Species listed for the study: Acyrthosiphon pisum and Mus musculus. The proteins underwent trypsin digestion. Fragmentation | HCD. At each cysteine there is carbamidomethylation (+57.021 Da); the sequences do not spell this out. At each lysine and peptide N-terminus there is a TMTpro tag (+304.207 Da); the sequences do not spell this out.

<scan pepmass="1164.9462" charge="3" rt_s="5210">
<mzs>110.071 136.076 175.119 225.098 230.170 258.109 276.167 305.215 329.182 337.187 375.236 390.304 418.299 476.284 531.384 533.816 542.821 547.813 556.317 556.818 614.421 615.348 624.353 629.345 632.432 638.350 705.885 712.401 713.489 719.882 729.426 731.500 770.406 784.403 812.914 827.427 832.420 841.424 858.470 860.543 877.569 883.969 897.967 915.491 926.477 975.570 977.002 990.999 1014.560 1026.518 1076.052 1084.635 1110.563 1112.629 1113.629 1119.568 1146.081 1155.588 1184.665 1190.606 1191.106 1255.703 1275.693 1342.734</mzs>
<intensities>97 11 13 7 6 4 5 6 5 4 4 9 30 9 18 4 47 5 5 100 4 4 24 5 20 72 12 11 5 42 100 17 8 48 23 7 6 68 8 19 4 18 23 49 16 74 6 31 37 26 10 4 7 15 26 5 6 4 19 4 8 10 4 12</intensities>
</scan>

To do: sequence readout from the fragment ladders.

Precursor m/z 1164.9462 at 3+ works out to 3491.817 Da neutral mass.

y ions, from the C-terminus, starting at water plus a proton (19.018):
y1 175.119: +156.101 = R
y2 276.167: +101.048 = T
y3 375.236: +99.069 = V
y4 476.284: +101.048 = T
y 729.426: +253.142 = a gap (could be P + R, in either order)
y 858.470: +129.044 = E
y 915.491: +57.021 = G
y 1014.560: +99.069 = V
y 1113.629: +99.069 = V
y 1184.665: +71.036 = A
y 1255.703: +71.038 = A
y 1342.734: +87.031 = S
Last y ion to whole peptide (MH+): 2150.09 = an unassigned stretch

We read the b series from the N-terminus, starting from a proton (1.007):
b1 418.299: +417.292 = L/I with the terminal +304.21
b2 531.384: +113.085 = L/I
b3 632.432: +101.048 = T
b4 731.500: +99.068 = V
b5 860.543: +129.043 = E
b6 975.570: +115.027 = D
b7 1112.629: +137.059 = H
b8 1275.693: +163.064 = Y

Between the cleavages of b 1275.693 and y 1342.734, by the precursor mass: 875.40 = an unassigned stretch

Reading, N- to C-terminus: LLTVEDHY<gap 875.40>SAAVVGE<gap 253.142>TVTR (unresolved stretches are given as masses). L = Leu or Ile.

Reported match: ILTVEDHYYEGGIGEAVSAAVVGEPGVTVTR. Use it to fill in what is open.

YEGGIGEAV accounts for the 875.40 gap (calc. 875.402).
PGV accounts for the 253.142 gap (calc. 253.143).
Its calculated mass is 3491.811 Da, and the precursor gives 3491.817.

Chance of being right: 99%
Explained peaks: y1 +R = 175.119; y2 +T = 276.167; y3 +V = 375.236; y4 +T = 476.284; y7 +PGV = 729.426; y8 +E = 858.470; y9 +G = 915.491; y10 +V = 1014.560; y11 +V = 1113.629; y12 +A = 1184.665; y13 +A = 1255.703; y14 +S = 1342.734; y24++ = 1191.106; b1 +I = 418.299; b2 +L = 531.384; b3 +T = 632.432; b4 +V = 731.500; b5 +E = 860.543; b6 +D = 975.570; b7 +H = 1112.629; b7++ = 556.818; b8 +Y = 1275.693; b8++ = 638.350; b9++ +Y = 719.882; b10++ +E = 784.403; b11++ +G = 812.914; b12++ +G = 841.424; b13++ +I = 897.967; b14++ +G = 926.477; b15++ +E = 990.999; b16++ +A = 1026.518; b17++ +V = 1076.052; b18++ +S = 1119.568; b20++ +AA = 1190.606; y6-NH3 = 615.348; y7-NH3 = 712.401; b3-H2O = 614.421; b4-H2O = 713.489; b7-H2O++ = 547.813; b8-H2O++ = 629.345; b12-H2O++ = 832.420; b18-H2O++ = 1110.563; b19-H2O++ = 1146.081; a1 = 390.304; a7 = 1084.635; int GEA = 258.109; int AVSA = 329.182; immonium H = 110.071; immonium Y = 136.076; cleaved tag = 305.215